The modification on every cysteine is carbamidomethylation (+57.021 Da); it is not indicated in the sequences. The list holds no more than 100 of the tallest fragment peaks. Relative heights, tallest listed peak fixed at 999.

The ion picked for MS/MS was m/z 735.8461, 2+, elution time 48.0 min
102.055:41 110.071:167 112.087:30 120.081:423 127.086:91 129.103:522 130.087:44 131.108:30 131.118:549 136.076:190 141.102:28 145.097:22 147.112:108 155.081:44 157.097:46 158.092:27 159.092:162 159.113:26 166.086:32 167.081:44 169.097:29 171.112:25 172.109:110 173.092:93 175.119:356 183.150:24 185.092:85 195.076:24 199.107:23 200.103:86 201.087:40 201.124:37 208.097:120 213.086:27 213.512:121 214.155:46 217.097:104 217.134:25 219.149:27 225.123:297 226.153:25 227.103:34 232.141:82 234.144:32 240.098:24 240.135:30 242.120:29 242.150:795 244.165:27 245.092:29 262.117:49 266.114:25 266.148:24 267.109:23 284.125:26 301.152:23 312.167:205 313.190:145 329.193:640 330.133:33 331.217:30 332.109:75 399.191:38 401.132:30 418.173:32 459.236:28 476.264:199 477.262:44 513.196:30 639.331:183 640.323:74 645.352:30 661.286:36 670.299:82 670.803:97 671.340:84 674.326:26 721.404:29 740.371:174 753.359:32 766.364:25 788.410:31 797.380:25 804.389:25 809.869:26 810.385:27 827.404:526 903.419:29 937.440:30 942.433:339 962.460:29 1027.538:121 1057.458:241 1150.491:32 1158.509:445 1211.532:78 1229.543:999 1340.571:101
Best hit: IQATDDSTYFPGR (99%)
Mods: none | Formula: C64H95N17O23 | Monoisotopic mass: 1469.6787 Da | Cleavages seen: 11 of 12 | From protein: Phenylalanyl tRNA synthetase beta chain core domain-containing protein (DPMN_130578, A0A9D4H7U7) | Protein positions: 136-148 | Cleavage: one end was not made by the enzyme | Order taken from the database: I1-Q2
Peaks accounted for: y1 +R (175.119) | y2 +G (232.141) | y3 +P (329.193) | y4 +F (476.264) | y5 +Y (639.331) | y6 +T (740.371) | y7 +S (827.404) | y8 +D (942.433) | y9 +D (1057.458) | y10 +T (1158.509) | y11 +A (1229.543) | b2 +IQ (242.150) | b3 +A (313.190) | y1-NH3 (158.092) | y3-NH3 (312.167) | y4-NH3 (459.236) | y7-NH3 (810.385) | y11-H2O (1211.532) | y12-NH3 (1340.571) | y12-H2O++ (670.299) | b2-NH3 (225.123) | a2 (214.155) | internal-PG-CO (127.086) | internal-AT-CO (145.097) | internal-PG (155.081) | internal-QA-CO (172.109) | internal-AT (173.092) | internal-QA (200.103) | internal-QAT (301.152) | internal-TDD (332.109) | imm R-NH3 (112.087) | imm F (120.081) | imm Y (136.076) | y12-H2O++ isotope (670.803)

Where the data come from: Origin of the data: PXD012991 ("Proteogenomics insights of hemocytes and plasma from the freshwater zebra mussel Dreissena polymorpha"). Organism(s): Dreissena polymorpha. Peptides were generated by digestion with trypsin. The mass spectrometer used for acquisition was Q Exactive.